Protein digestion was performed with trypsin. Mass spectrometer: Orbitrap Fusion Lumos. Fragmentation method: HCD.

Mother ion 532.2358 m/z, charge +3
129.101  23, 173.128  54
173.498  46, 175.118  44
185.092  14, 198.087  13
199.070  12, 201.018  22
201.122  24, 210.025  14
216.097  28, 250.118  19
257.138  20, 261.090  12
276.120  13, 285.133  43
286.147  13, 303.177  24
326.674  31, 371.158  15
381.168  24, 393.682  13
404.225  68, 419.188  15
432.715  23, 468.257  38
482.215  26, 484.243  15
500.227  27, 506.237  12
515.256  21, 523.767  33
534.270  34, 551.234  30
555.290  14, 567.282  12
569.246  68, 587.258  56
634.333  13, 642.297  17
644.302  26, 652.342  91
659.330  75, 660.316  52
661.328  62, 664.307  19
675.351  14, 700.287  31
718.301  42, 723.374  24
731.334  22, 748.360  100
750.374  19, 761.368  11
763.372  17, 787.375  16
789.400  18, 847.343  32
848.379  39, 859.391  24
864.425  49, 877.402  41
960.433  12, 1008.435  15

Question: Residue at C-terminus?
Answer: Arginine, R.

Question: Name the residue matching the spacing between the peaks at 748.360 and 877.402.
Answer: The two peaks differ by 129.042; this matches glutamate (E), residue mass 129.043.

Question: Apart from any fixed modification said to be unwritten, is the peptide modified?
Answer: The answer is no.

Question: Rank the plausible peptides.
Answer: HFNTSMESQETQR 0.99

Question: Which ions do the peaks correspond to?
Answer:
  175.118 y1
  198.087 internal NT-18
  216.097 internal NT
  257.138 a2
  261.090 internal ME
  285.133 b2
  286.147 y2-17
  303.177 y2
  381.168 b3-18
  404.225 y3
  482.215 b4-18
  500.227 b4
  515.256 y4-18
  569.246 b5-18
  587.258 b5
  644.302 y5-17
  661.328 y5
  700.287 b6-18
  718.301 b6
  731.334 y6-17
  748.360 y6
  847.343 b7
  859.391 y7-18
  877.402 y7
  1008.435 y8

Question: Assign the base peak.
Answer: m/z 748.360 = y6; the last 6 residues (SQETQR), charge 1+.

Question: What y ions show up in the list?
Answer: y1, y2, y3, y5, y6, y7 and y8.

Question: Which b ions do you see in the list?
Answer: b2, b4, b5, b6 and b7.

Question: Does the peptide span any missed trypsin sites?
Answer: No site was missed.